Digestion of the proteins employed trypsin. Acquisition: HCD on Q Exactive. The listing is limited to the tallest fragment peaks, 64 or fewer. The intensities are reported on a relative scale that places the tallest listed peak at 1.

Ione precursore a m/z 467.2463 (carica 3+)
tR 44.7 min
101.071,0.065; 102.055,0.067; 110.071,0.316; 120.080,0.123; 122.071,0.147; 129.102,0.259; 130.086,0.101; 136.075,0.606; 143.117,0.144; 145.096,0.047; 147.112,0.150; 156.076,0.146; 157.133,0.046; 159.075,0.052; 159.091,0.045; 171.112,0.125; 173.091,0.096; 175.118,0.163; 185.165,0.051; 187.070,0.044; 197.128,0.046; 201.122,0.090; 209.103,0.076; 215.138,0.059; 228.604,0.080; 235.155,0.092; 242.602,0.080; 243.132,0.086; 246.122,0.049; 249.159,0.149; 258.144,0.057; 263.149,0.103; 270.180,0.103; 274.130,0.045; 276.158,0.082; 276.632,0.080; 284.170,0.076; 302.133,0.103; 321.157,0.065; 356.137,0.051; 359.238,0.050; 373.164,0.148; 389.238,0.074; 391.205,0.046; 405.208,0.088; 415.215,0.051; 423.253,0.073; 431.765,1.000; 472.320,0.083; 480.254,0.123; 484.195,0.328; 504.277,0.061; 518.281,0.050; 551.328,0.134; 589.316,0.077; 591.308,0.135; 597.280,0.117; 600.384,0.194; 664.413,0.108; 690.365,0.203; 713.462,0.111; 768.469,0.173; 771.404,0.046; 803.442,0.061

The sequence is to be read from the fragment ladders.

Precursor (3+) at m/z 467.2463: neutral mass 1398.717 Da.

Beginning at water plus a proton (19.018), read the y ions from the C-terminus:
y1 147.112: +128.094 = K
y3 389.238: +242.126 = perhaps E + L/I, or K + N (order unknown)
y4 518.281: +129.043 = E
y5 589.316: +71.035 = A
y6 690.365: +101.049 = T
y7 803.442: +113.077 = L/I
Remaining mass between the last y ion and MH+: 596.28 = a gap (residues unknown)

b ions in order from the N-terminus, measured from a proton (1.007):
b2 209.103: +208.096 = perhaps A + H (order unknown)
b3 356.137: +147.034 = M(+15.99)
b4 484.195: +128.058 = Q
b5 597.280: +113.085 = L/I

Combined: [gap 208.096]M(+15.99)QLLTAE[gap 242.126]K. These steps give only the mass of each gap. L is written for L/I.

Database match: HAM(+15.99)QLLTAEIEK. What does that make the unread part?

HA accounts for the 208.096 gap (calc. 208.096).
IE accounts for the 242.126 gap (calc. 242.127).
Its calculated mass is 1398.718 Da, and the precursor gives 1398.717.

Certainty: near certain, 99%
Fragment ions: y1 at 147.11, y3 at 389.24, y4 at 518.28, y5 at 589.32, y6 at 690.37, y7 at 803.44, b2 at 209.10, b3 at 356.14, b4 at 484.20, b4++ at 242.60, b5 at 597.28, y1-H2O at 129.10, y1-NH3 at 130.09, y2-H2O at 258.14, int(TAE) at 302.13, int(LTAE) at 415.22, Q immonium at 101.07, E immonium at 102.06, H immonium at 110.07